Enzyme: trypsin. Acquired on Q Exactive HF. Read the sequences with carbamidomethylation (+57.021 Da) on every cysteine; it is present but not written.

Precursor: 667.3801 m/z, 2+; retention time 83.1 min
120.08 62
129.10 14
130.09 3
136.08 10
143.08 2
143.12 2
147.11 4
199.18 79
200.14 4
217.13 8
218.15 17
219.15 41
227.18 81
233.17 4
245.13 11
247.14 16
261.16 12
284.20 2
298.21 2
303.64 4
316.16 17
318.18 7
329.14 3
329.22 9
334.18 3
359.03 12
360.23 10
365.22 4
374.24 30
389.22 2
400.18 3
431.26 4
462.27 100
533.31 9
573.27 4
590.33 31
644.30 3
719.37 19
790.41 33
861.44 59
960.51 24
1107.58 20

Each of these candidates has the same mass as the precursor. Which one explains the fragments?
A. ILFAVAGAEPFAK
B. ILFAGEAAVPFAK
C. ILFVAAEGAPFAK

C, namely ILFVAAEGAPFAK. Matched b and y ions: 10 for A, 8 for B and 13 for C.

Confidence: high, 99%
Ions assigned: y_4 462.27, b_2 227.18, a_2 199.18, imm(F) 120.08, y_9 861.44, int FV-28 219.15, y_8 790.41, y_6 590.33, b_3 374.24, y_10 960.51, y_11 1107.58, y_7 719.37, y_2 218.15, int APF 316.16, int FV 247.14, y_1-18 129.10, int LF 261.16, int PF 245.13, int LFV 360.23, y_5 533.31, int PF-28 217.13, int FVA 318.18, int LFVA 431.26, y_2-18 200.14, int LF-28 233.17, y_1 147.11, y_3 365.22, int AAEG 329.14, y_1-17 130.09, int AA 143.08, int FVAA 389.22